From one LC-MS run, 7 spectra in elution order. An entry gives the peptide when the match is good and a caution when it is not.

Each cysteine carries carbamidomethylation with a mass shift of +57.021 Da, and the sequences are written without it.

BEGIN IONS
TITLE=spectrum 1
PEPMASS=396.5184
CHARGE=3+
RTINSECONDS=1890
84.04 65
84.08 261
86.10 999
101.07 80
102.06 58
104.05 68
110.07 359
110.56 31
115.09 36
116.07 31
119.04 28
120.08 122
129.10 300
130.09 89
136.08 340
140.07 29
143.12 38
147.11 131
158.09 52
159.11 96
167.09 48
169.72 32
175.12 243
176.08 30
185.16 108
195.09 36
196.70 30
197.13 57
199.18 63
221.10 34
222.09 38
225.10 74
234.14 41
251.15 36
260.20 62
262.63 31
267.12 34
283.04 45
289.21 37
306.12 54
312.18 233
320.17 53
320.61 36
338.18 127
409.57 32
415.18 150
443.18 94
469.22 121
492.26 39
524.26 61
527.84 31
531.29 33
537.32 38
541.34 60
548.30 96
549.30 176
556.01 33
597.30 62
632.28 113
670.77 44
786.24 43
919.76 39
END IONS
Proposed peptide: (pyro)-QHGHIYMYR
Assignment confidence: 99%
Calculated mass: 1186.5342 Da
Precursor mass error: -0.7 ppm
Species: Sparus aurata
Measured neutral mass: 1186.533 Da
Stretches of unproven order: Q1-G3
Annotated peaks: y_1 +R at 175.12 | y_2 +Y at 338.18 | y_3 +M at 469.22 | y_4 +Y at 632.28 | b_3 +(pyro)-QHG at 306.12 | b_4 +H at 443.18 | b_4(2+) at 222.09 | y_1-17 at 158.09 | y_2-18 at 320.17 | a_1 at 84.04 | a_2 at 221.10 | a_4 at 415.18 | internal HG-28 at 167.09 | internal HG at 195.09 | internal HI at 251.15 | L/I immonium at 86.10 | Q immonium at 101.07 | M immonium at 104.05 | H immonium at 110.07 | Y immonium at 136.08

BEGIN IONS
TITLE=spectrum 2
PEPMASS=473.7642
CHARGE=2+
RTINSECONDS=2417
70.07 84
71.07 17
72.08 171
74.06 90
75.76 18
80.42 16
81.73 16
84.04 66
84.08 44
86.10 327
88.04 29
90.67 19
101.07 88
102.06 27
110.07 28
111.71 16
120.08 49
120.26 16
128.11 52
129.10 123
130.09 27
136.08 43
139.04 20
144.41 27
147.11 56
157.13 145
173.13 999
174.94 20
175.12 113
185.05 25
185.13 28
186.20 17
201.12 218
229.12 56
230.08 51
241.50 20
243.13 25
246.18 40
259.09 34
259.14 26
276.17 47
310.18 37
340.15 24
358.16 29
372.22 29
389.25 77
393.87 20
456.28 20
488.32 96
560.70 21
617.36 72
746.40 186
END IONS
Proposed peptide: TVEEVLTR
Assignment confidence: 99%
Calculated mass: 945.5131 Da
Precursor mass error: +0.8 ppm
Species: Sparus aurata
Measured neutral mass: 945.514 Da
Stretches of unproven order: T1-V2
Annotated peaks: y_1 +R at 175.12 | y_2 +T at 276.17 | y_3 +L at 389.25 | y_4 +V at 488.32 | y_5 +E at 617.36 | y_6 +E at 746.40 | b_2 +TV at 201.12 | y_2-17 at 259.14 | y_3-17 at 372.22 | a_1 at 74.06 | a_2 at 173.13 | internal VE at 229.12 | internal EE at 259.09 | internal VEE-18 at 340.15 | internal VEE at 358.16 | V immonium at 72.08 | E-18 immonium at 84.04 | L/I immonium at 86.10 | E immonium at 102.06

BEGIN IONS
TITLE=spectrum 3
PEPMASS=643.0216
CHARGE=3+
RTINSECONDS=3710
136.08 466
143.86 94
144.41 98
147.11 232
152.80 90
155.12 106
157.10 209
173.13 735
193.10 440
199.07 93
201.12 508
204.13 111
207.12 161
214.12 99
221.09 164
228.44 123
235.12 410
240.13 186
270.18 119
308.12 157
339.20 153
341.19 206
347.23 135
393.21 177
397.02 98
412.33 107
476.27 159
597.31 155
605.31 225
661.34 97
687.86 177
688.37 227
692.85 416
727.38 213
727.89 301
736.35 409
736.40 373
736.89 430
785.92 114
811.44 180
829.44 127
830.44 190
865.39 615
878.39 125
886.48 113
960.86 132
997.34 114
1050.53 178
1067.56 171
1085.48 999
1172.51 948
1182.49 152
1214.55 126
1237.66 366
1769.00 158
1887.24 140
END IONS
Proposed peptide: GVISVPHGIQQTLQQHGK
Assignment confidence: 99%
Calculated mass: 1926.0435 Da
Precursor mass error: -0.3 ppm
Species: Sparus aurata
Measured neutral mass: 1926.043 Da
Stretches of unproven order: G1-V2, S4-V5, G8-I9, T12-L13
Annotated peaks: y_1 +K at 147.11 | y_2 +G at 204.13 | y_3 +H at 341.19 | y_5 +QQ at 597.31 | y_7 +TL at 811.44 | y_9 +QQ at 1067.56 | y_11 +GI at 1237.66 | y_12(2+) +H at 687.86 | y_13(2+) +P at 736.40 | y_15(2+) +SV at 829.44 | b_2 +GV at 157.10 | b_3 +I at 270.18 | y_9-17 at 1050.53 | y_13-18(2+) at 727.38 | b_4-18 at 339.20 | internal PHGIQQ at 661.34 | y_12(2+)+i at 688.37 | y_13-18(2+)+i at 727.89 | y_13(2+)+i at 736.89

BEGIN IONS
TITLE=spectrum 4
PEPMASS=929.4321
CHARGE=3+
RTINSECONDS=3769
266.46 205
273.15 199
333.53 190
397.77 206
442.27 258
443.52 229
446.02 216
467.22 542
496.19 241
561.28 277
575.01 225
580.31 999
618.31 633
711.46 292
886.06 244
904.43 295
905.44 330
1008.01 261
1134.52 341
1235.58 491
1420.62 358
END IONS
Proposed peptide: HTEVLPAEEESESLTTEGTQGPTESK
Assignment confidence: 90%
Calculated mass: 2785.2778 Da
Precursor mass error: -1.2 ppm
Species: Sparus aurata
Measured neutral mass: 2785.274 Da
Stretches of unproven order: H1-V4, P6-L14, T16-E17, G18-Q20, P22-K26
Annotated peaks: y_5 at 561.28 | y_6 +G at 618.31 | y_9 +GTQ at 904.43 | y_11 +TE at 1134.52 | y_12 +T at 1235.58 | b_4 at 467.22 | b_5 +L at 580.31 | b_13-18 at 1420.62 | y_9+i at 905.44

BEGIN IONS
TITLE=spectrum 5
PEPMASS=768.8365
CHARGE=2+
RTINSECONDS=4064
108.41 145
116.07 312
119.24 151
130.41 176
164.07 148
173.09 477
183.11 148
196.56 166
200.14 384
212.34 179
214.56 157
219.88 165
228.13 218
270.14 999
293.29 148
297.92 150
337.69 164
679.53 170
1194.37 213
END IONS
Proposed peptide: DPNPPATMEEGGAPGP
Assignment confidence: 60%
Measured neutral mass: 1535.658 Da
Annotated peaks: y_1 +P at 116.07 | y_2 +G at 173.09 | y_3 +P at 270.14

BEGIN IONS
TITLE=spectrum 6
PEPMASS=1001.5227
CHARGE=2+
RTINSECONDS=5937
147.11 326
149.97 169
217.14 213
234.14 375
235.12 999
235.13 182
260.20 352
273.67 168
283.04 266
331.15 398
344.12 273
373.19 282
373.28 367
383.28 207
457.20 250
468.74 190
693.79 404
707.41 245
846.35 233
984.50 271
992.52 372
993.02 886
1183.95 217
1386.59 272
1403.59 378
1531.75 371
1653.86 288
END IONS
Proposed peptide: HPNYNGYTINNDILLIK
Assignment confidence: 90%
Calculated mass: 2001.0320 Da
Precursor mass error: -0.6 ppm
Measured neutral mass: 2001.031 Da
Stretches of unproven order: H1-P2, N3-Y7, T8-D12
Annotated peaks: y_1 +K at 147.11 | y_2 +I at 260.20 | y_3 +L at 373.28 | b_2 +HP at 235.12 | b_7 at 846.35 | b_12 at 1403.59 | b_3-18 at 331.15 | b_12-17(2+) at 693.79 | parent-18(2+) at 992.52 | parent-17(2+) at 993.02 | internal NND at 344.12 | internal INND at 457.20

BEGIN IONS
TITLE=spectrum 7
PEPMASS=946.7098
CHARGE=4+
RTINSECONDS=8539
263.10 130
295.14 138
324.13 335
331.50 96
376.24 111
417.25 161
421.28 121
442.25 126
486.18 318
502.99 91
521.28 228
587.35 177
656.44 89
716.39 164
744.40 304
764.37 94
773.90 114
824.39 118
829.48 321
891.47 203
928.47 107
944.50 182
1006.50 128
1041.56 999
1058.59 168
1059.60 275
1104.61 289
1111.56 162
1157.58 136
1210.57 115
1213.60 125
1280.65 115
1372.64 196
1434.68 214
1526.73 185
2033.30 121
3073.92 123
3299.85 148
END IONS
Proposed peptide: AHDPPLLFDLEADPSEHYPLPSEGDPDLEAVLER
Assignment confidence: 90%
Calculated mass: 3782.7952 Da
Precursor mass error: +3.9 ppm
Species: Sparus aurata
Measured neutral mass: 3782.810 Da
Stretches of unproven order: A1-D3, P4-L7, L10-D13, P14-L20, P21-E23, G24-D25, A30-V31, L32-R34
Annotated peaks: y_3 +LER at 417.25 | y_5 +AV at 587.35 | y_6 +E at 716.39 | y_7 +L at 829.48 | y_8 +D at 944.50 | y_9 +P at 1041.56 | y_9(2+) at 521.28 | y_11 +GD at 1213.60 | y_14 +PSE at 1526.73 | b_3 +AHD at 324.13 | b_7 at 744.40 | b_8 +F at 891.47 | b_9 +D at 1006.50 | b_13 at 1434.68 | internal FD at 263.10 | internal PPLL at 421.28 | internal PSEGD at 486.18

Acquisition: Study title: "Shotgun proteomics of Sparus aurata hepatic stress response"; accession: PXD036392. The sample was prepared from Sparus aurata. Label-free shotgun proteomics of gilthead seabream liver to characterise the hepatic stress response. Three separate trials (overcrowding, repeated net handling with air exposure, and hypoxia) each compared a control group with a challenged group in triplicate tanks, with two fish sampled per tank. Recorded for this sample: material: liver; trial: overcrowding; time: 54 days. The proteins had been digested by trypsin. The measurements were made on Q Exactive.